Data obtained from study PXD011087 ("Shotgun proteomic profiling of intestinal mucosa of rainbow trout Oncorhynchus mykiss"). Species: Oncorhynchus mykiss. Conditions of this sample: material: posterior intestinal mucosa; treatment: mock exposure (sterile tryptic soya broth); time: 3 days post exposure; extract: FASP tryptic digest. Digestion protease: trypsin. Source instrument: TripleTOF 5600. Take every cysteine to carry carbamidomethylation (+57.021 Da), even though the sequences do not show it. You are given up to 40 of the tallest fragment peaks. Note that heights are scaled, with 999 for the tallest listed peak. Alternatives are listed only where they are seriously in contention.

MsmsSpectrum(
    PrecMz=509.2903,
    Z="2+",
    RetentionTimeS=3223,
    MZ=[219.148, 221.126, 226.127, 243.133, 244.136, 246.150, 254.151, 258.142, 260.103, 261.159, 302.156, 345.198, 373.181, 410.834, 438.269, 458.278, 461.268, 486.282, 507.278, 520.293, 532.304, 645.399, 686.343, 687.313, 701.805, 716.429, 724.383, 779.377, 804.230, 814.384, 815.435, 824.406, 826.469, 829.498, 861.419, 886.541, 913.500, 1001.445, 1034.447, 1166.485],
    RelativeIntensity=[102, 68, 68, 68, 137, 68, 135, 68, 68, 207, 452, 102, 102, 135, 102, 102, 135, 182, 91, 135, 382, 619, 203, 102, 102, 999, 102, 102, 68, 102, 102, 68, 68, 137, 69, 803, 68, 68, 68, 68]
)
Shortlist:
1. MGLALASLNK (prob. 99%)
PTMs: none
Formula: C44H80N12O13S
Bonds covered: 7 of 9
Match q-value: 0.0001
Observed mass: 1016.566 Da
Residues whose order the peaks leave open: S7-L8, N9-K10
Peak annotations:
716.429 y7
886.541 y9
645.399 y6
302.156 b3
532.304 y5
261.159 y2
486.282 b5
829.498 y8
461.268 y4
258.142 y5-NH3^2